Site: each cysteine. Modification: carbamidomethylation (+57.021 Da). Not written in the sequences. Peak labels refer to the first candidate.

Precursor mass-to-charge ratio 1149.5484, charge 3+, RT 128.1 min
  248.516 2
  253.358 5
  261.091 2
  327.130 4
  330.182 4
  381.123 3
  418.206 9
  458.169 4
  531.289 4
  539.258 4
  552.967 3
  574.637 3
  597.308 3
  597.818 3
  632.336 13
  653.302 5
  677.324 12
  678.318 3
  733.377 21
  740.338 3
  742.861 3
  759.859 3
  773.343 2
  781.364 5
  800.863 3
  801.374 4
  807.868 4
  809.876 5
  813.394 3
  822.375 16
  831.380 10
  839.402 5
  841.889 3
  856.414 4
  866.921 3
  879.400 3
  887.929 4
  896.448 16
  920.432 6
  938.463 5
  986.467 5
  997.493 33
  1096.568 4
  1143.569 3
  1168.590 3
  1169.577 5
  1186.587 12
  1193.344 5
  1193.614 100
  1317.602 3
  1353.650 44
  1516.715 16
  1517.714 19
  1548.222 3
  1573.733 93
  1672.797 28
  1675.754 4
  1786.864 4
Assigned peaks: ME internal 261.091, GYC internal 381.123, y3 418.206, y4 531.289, b4 539.258, y10^2 597.308, y5 632.336, b5 653.302, y11^2 677.324, y6 733.377, b6 740.338, b7-NH3 822.375, b14^2 831.380, b7 839.402, b15-NH3^2 879.400, b15^2 887.929, y7 896.448, b8 986.467, y8 997.493, y9 1096.568, b10-H2O 1168.590, b10-NH3 1169.577, b10 1186.587, y10 1193.614, y11 1353.650, y12 1516.715, y12 13C 1517.714, y13 1573.733, y14 1672.797
Putative peptide: TK(+43.01)HENSVFTVMENTLVGYCPVTYTTLNER (75%); or (+43.01)-TKHENSVFTVMENTLVGYCPVTYTTLNER (15%)
The site of the modification is ambiguous.
Species: Nematostella vectensis | Neutral mass: 3445.623 Da

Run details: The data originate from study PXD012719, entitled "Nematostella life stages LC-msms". This one is from Nematostella vectensis. Proteins were digested with trypsin. Fragment spectra were generated by HCD and measured on Q Exactive.